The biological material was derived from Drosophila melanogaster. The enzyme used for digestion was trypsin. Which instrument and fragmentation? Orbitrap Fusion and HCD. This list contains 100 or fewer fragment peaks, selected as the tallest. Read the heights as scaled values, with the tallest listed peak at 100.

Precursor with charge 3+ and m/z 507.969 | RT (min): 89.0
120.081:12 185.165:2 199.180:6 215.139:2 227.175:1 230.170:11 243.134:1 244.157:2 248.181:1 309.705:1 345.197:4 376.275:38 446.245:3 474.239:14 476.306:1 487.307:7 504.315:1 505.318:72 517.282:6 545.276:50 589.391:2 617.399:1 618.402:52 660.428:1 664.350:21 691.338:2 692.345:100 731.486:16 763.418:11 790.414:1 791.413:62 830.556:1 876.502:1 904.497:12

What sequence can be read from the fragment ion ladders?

Precursor m/z = 507.969, charge = 3+, neutral mass = 1520.885 Da.

y-ion ladder, read starting at the C-terminus, from H2O plus a proton (19.018):
y1 376.275: +357.257 = K(+229.16)
y2 505.318: +129.043 = E
y3 618.402: +113.084 = L/I
y4 731.486: +113.084 = L/I
y5 830.556: +99.070 = V
Interval from the last y ion to the full peptide (MH+): 691.34 = residues not identified by this step

b series (read from the N-terminus; start 1.007, a proton):
b1 345.197: +344.190 = D with the terminal +229.16
b2 474.239: +129.042 = E
b3 545.276: +71.037 = A
b4 692.345: +147.069 = F
b5 791.413: +99.068 = V
b6 904.497: +113.084 = L/I
MH+ minus water minus the last b ion: 599.38 = residues not identified by this step

The matched peptide reads (+229.16)-DEAFVIIEK(+229.16) and has a calculated mass of 1520.886 Da. These steps cannot tell L from I.

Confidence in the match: 0.99
Identified fragments: 692.345 is b4, 505.318 is y2, 791.413 is b5, 618.402 is y3, 545.276 is b3, 376.275 is y1, 664.350 is a4, 731.486 is y4, 474.239 is b2, 120.081 is imm. F, 904.497 is b6, 230.170 is whole tag, 763.418 is a5, 487.307 is y2-H2O, 199.180 is internal-II-CO, 517.282 is a3, 345.197 is b1, 446.245 is a2, 215.139 is internal-IE-CO, 244.157 is y2-H2O²⁺, 243.134 is internal-IE, 876.502 is a6, 227.175 is internal-II, 309.705 is y3²⁺, 830.556 is y5